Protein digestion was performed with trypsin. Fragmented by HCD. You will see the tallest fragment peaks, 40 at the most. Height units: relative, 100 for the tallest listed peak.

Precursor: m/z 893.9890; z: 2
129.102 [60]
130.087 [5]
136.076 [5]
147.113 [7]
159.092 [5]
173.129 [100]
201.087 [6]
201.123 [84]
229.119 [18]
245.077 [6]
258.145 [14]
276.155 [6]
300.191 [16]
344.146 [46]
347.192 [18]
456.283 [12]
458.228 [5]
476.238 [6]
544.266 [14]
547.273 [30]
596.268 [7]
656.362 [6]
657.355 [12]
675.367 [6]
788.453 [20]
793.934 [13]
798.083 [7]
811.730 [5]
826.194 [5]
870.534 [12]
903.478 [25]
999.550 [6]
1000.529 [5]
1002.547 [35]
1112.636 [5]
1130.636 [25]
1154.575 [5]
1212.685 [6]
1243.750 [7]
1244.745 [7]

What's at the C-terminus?
Lysine (K)

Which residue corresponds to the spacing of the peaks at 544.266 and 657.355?
A residue mass of 113.084, that of leucine or isoleucine (L/I), matches the observed gap of 113.089.

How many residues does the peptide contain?
The peptide has 16 residues.

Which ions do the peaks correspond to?
129.102 = y(1)-H2O, 130.087 = y(1)-NH3, 147.113 = y(1), 173.129 = a(2), 201.087 = int. AE, 201.123 = b(2), 229.119 = int. VE, 245.077 = int. ED, 258.145 = y(2)-H2O, 276.155 = y(2), 300.191 = b(3), 344.146 = int. VED, 347.192 = y(3), 456.283 = int. DLKV, 458.228 = y(4)-H2O, 476.238 = y(4), 544.266 = b(5), 547.273 = y(5), 657.355 = b(6), 675.367 = y(6), 788.453 = y(7), 793.934 = y(14)^2, 903.478 = y(8), 999.550 = b(9), 1002.547 = y(9), 1112.636 = b(10), 1130.636 = y(10)

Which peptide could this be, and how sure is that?
SIVEDLKVDLKAEAEK, 0.99

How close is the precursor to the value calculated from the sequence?
By calculation the m/z is 893.9935, which means an error of -5.0 ppm.

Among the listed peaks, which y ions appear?
y1, y2, y3, y4, y5, y6, y7, y8, y9, y10 and y14.

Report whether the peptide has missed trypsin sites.
2, namely after K7 and K11.